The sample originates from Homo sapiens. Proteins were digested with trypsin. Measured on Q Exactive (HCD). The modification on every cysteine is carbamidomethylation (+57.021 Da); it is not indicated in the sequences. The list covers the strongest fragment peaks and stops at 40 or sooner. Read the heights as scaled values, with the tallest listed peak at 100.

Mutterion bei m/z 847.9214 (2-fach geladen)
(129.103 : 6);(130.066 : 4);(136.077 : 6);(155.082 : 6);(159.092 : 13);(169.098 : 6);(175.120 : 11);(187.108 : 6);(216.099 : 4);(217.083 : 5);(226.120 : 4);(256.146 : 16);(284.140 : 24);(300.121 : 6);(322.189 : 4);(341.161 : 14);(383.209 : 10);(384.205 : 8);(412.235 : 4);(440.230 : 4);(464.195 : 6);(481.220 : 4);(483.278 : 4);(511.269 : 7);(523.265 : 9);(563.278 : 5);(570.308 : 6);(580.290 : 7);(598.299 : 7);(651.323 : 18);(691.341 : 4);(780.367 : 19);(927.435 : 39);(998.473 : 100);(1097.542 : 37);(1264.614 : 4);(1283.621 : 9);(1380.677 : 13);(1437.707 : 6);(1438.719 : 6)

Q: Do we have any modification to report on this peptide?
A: No reportable modification.

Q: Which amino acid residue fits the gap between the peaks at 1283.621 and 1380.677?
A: They sit 97.056 apart, and that matches proline (P) (residue mass 97.053).

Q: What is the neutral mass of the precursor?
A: By the relation M = (m/z − 1.00728) × 2, M is 1693.828 Da.

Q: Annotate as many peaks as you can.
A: 155.082 int. GP, 159.092 Imm-W, 169.098 b2-H2O, 175.120 y1, 187.108 b2, 216.099 int. QS, 226.120 int. AGP, 256.146 int. PW-CO, 284.140 int. PW, 322.189 y2, 341.161 int. GPW, 383.209 int. PWV, 440.230 int. GPWV, 523.265 y4, 570.308 a6, 580.290 b6-H2O, 598.299 b6, 651.323 y5, 780.367 y6, 927.435 y7, 998.473 y8, 1097.542 y9, 1283.621 y10, 1380.677 y11, 1437.707 y12, 1438.719 y12 13C

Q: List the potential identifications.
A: VSAGPWVAFEQSNFR, secure

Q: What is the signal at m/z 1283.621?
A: m/z 1283.621 is labelled y10, which refers to the last 10 residues (WVAFEQSNFR), charge 1+.

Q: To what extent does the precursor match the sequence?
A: Taking 847.9179 as the calculated m/z, the error equals +4.1 ppm.